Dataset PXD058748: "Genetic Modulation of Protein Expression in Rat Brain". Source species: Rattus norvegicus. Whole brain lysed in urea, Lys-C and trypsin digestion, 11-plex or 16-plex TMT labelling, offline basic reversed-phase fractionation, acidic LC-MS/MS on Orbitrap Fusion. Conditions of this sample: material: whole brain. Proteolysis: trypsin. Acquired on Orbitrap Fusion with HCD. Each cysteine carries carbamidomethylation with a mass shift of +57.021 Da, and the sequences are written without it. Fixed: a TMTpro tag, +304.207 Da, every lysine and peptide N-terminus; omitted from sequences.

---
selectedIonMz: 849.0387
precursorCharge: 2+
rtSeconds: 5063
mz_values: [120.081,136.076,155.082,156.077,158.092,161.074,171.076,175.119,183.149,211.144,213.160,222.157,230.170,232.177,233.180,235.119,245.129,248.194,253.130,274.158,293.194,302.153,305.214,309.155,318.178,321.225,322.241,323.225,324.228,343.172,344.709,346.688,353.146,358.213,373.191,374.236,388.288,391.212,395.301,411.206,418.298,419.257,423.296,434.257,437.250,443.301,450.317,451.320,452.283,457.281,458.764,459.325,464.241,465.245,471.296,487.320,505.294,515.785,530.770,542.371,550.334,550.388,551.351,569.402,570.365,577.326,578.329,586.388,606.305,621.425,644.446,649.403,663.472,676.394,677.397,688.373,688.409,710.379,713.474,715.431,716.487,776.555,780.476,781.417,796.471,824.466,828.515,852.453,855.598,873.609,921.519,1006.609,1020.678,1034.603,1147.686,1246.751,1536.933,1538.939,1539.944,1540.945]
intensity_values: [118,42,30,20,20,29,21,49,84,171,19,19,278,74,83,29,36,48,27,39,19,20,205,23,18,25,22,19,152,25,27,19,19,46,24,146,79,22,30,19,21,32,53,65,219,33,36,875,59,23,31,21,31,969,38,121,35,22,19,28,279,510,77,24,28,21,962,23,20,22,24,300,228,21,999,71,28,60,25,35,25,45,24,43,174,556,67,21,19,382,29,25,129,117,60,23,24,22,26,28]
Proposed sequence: CLVFPLIVK [99%]
Elemental formula: C69[13C]14H139N13[15N]4O17S
Share of listed intensity explained: 74%
Cleavages seen: 8 of 8
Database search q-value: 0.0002
Protein match: OXA1L, mitochondrial inner membrane protein (Oxa1l, D3ZRH1)
Species: Rattus norvegicus
Residues whose order the peaks leave open: none
Interpreted peaks: b3 (677.397); b1 (465.245); b2 (578.329); y1 (451.320); b4 (824.466); y2 (550.388); y5 (873.609); a3 (649.403); a2 (550.334); y3 (663.472); a1 (437.250); tag ion (305.214); a4 (796.471); int. PL (211.144); int. PLI (324.228); y6 (1020.678); immonium F (120.081); b6 (1034.603); int. PL-CO (183.149); b7 (1147.686); int. PLIV (423.296); int. FPL (358.213); y4 (776.555); int. FPLI (471.296); int. FP (245.129); b5 (921.519); a6 (1006.609); b8 (1246.751); int. LVFP (457.281); int. LV (213.160)